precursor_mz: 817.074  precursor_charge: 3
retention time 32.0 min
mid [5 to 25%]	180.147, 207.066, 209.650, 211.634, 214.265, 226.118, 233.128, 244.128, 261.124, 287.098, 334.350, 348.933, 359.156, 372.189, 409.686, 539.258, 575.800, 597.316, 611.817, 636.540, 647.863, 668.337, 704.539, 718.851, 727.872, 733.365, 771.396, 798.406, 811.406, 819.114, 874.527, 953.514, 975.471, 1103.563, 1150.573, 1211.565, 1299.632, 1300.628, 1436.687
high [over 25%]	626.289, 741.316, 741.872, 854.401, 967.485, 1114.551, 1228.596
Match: DKDGNLKEIHANFIIDSSGYGR (confident)
PTMs: none; Chemical formula: C106H165N31O36; Calculated monoisotopic mass: 2448.2034 Da; Intensity explained: 72%; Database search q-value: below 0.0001; Protein: Tryptophan halogenase (Fjoh_1110, A5FKY4); Residues: 145-166; Organism: Flavobacterium johnsoniae; Neutral mass: 2448.200 Da
Matched peaks: 539.258 -> y5 | 626.289 -> y6 | 741.316 -> y7 | 854.401 -> y8 | 967.485 -> y9 | 1114.551 -> y10 | 1228.596 -> y11 | 1299.632 -> y12 | 1436.687 -> y13 | 718.851 -> y13 2+ | 244.128 -> b2 | 359.156 -> b3 | 771.396 -> b7 | 575.800 -> b10 2+ | 668.337 -> b12 2+ | 741.872 -> b13 2+ | 798.406 -> b14 2+ | 261.124 -> y5-H2O 2+ | 1211.565 -> y11-NH3 | 226.118 -> b2-H2O | 811.406 -> parent-NH3 3+ | 287.098 -> int(DGN) | 1300.628 -> y12 isotope

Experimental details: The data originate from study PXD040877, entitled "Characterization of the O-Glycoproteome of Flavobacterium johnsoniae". Sampled organism(s): Flavobacterium johnsoniae UW101. Sample conditions: strain: UW101; extract: SDS-PAGE gel bands, trypsin digest. Digestion protease: trypsin. The data come from Orbitrap Fusion Lumos.